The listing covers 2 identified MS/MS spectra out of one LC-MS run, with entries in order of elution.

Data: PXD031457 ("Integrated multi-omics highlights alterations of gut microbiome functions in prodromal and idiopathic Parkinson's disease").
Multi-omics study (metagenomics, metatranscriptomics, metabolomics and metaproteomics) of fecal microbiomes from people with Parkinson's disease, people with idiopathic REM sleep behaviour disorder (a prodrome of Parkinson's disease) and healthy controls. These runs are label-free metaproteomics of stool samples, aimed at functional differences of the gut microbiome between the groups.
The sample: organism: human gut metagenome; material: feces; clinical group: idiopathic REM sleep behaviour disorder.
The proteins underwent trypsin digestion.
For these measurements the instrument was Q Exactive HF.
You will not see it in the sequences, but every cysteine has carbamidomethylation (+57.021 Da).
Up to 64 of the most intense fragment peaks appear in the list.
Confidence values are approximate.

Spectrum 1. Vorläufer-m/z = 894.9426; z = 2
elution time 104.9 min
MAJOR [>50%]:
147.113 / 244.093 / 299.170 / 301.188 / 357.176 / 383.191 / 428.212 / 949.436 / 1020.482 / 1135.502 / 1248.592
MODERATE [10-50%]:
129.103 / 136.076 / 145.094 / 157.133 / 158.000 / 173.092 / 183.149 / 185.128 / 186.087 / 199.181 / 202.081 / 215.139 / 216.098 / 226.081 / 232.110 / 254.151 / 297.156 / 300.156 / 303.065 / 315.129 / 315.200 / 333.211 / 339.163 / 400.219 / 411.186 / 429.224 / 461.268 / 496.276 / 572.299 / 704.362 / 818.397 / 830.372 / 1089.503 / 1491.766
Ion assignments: 147.113 [y1 +K], 333.211 [y3 +SV], 461.268 [y5 +GA], 704.362 [y7 +NT(fo)], 818.397 [y8 +N], 949.436 [y9 +M], 1020.482 [y10 +A], 1135.502 [y11 +D], 1248.592 [y12 +L], 185.128 [b2 +LA], 299.170 [b3 +N], 428.212 [b4 +E], 129.103 [y1-H2O], 315.200 [y3-H2O], 572.299 [y6-H2O], 411.186 [b4-NH3], 157.133 [a2], 400.219 [a4], 186.087 [internal AN], 216.098 [internal GAS], 226.081 [internal NE-H2O], 244.093 [internal NE], 300.156 [internal LDA], 315.129 [internal ANE], 339.163 [internal NEL-H2O], 357.176 [internal NEL]
Interpretation: LANELLDAMNNT(fo)GASVK
ID confidence: 0.90
Calculated monoisotopic mass: 1787.8724 Da; Bonds covered: 12 of 16; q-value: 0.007

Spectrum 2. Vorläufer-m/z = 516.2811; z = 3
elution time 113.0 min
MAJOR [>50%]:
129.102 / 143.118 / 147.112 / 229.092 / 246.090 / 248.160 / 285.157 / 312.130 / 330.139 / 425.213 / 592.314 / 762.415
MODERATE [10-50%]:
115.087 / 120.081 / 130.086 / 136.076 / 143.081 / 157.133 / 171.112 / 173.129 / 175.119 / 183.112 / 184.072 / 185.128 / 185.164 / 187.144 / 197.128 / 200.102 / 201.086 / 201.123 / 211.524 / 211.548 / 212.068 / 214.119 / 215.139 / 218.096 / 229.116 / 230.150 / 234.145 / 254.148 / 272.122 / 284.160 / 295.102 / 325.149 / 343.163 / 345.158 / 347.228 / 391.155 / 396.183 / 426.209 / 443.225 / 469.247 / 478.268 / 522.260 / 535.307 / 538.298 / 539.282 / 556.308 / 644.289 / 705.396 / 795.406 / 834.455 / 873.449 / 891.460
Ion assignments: 147.112 [y1 +K], 248.160 [y2 +T], 347.228 [y3 +V], 478.268 [y4 +M], 592.314 [y5 +N], 705.396 [y6 +I], 762.415 [y7 +G], 891.460 [y8 +E], 229.092 [b2 +NN], 330.139 [b3 +T], 443.225 [b4 +L], 556.308 [b5 +L], 129.102 [y1-H2O], 130.086 [y1-NH3], 230.150 [y2-H2O], 873.449 [y8-H2O], 212.068 [b2-NH3], 312.130 [b3-H2O], 425.213 [b4-H2O], 538.298 [b5-H2O], 539.282 [b5-NH3], 143.118 [internal GI-CO], 171.112 [internal GI], 173.129 [internal VT-CO], 183.112 [internal VT-H2O], 187.144 [internal TL-CO], 197.128 [internal TL-H2O], 201.123 [internal VT], 215.139 [internal TL], 218.096 [internal NM-CO], 229.116 [internal VE], 246.090 [internal NM], 285.157 [internal GIN], 345.158 [internal NMV]
Interpretation: NNTLLVEGINMVTK picked at isotope +1
ID confidence: 0.99
Calculated monoisotopic mass: 1544.8232 Da; Bonds covered: 12 of 13; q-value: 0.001